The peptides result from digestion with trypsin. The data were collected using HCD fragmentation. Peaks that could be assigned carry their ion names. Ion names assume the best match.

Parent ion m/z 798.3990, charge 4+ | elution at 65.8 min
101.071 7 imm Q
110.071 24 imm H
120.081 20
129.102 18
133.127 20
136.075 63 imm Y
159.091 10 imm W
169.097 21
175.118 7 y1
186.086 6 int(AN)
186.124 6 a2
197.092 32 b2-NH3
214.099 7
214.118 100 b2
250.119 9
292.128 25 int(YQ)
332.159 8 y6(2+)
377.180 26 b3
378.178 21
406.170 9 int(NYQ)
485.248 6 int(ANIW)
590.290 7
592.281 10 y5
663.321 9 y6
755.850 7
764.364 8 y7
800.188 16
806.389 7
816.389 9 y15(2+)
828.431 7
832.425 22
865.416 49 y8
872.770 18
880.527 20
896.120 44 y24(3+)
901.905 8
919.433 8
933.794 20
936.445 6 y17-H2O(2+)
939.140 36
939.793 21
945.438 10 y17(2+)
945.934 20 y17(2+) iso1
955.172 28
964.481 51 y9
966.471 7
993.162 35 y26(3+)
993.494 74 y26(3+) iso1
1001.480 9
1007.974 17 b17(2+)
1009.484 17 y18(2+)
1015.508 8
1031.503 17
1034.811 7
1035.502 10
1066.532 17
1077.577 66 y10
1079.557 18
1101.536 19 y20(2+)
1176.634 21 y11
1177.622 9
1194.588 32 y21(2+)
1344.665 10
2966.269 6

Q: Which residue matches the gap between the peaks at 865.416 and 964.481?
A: Taking the difference yields 99.065, in agreement with valine (V), residue mass 99.068.

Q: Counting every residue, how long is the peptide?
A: 28 amino acid residues.

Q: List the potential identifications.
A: VNYQANIWALKEEGC[Carbamidomethyl]THVIVTTAC[Carbamidomethyl]GSLR
Conf.: confident

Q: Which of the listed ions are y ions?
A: y1, y5, y6, y7, y8, y9, y10, y11, y15, y17, y18, y20, y21, y24 and y26.

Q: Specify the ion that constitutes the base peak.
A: The ion b2 accounts for m/z 214.118: the first 2 residues (VN), charge 1+.

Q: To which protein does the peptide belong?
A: S-methyl-5'-thioadenosine phosphorylase (MTAP, Q13126), residues 72 to 99.